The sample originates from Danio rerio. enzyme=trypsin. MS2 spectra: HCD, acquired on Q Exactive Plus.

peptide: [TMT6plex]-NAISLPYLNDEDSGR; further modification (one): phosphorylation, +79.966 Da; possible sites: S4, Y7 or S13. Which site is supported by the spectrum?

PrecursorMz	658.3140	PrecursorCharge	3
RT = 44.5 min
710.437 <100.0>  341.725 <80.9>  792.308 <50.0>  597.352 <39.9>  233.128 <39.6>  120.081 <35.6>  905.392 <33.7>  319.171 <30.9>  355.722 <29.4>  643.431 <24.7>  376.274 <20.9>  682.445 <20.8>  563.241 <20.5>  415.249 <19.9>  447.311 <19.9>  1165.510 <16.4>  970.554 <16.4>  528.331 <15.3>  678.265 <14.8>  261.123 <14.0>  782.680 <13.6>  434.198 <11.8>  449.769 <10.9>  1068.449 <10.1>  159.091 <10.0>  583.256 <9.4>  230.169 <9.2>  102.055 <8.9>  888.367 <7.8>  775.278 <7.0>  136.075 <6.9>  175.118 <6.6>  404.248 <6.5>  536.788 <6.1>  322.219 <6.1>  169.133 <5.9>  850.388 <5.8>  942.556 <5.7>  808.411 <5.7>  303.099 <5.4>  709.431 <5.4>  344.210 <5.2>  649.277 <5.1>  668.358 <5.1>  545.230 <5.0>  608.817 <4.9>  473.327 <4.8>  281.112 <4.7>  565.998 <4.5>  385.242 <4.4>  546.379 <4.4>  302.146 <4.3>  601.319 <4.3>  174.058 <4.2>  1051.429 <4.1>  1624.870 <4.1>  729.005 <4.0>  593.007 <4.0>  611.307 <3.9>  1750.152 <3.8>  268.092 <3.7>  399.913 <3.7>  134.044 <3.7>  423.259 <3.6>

The residue carrying it is S4: [TMT6plex]-NAIS[Phospho]LPYLNDEDSGR. A modification at S4 accounts for y10++ at 583.256, y9 at 1068.449 and y10 at 1165.510, whereas one at Y7 does not. The ions y3 at 319.171, y7 at 792.308 and y8 at 905.392 fit S4 and not S13.

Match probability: 0.99
Fragment matches:
* 175.118 = y1
* 319.171 = y3
* 434.198 = y4
* 563.241 = y5
* 678.265 = y6
* 792.308 = y7
* 905.392 = y8
* 1068.449 = y9
* 1165.510 = y10
* 583.256 = y10++
* 344.210 = b1
* 415.249 = b2
* 528.331 = b3
* 808.411 = b5
* 302.146 = y3-NH3
* 545.230 = y5-H2O
* 775.278 = y7-NH3
* 888.367 = y8-NH3
* 1051.429 = y9-NH3
* 597.352 = b4-H3PO4
* 710.437 = b5-H3PO4
* 970.554 = b7-H3PO4
* 233.128 = internal-PY-CO
* 261.123 = internal-PY
* 102.055 = Imm-E
* 136.075 = Imm-Y
* 230.169 = cleaved tag